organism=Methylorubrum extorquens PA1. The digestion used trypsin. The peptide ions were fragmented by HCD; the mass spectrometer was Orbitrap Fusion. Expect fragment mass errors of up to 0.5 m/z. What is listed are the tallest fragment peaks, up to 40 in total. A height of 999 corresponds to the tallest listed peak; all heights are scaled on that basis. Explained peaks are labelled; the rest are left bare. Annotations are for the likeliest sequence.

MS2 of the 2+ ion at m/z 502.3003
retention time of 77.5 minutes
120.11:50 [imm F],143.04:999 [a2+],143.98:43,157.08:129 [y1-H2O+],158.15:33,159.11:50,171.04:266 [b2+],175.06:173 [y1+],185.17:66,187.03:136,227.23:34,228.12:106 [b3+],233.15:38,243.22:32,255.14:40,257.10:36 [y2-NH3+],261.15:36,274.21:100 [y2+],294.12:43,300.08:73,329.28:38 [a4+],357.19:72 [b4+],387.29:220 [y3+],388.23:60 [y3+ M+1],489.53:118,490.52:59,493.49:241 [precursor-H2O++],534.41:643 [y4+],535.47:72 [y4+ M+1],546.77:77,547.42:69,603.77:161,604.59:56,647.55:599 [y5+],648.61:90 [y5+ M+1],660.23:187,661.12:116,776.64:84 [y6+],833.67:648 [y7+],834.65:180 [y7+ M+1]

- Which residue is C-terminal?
  R, that is, arginine.

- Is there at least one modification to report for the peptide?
  Modifications to report: none.

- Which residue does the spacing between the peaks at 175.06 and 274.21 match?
  Gap of 99.15 observed, consistent with residue mass 99.07 for valine (V).

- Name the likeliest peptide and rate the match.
  GLGELFIVR
Certainty: 0.99
Could also be: none

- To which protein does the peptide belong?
  Carbonic anhydrase (BK022_17445, A0A1S1NY64), residues 111 to 119; number of other genes with the same peptide: 1.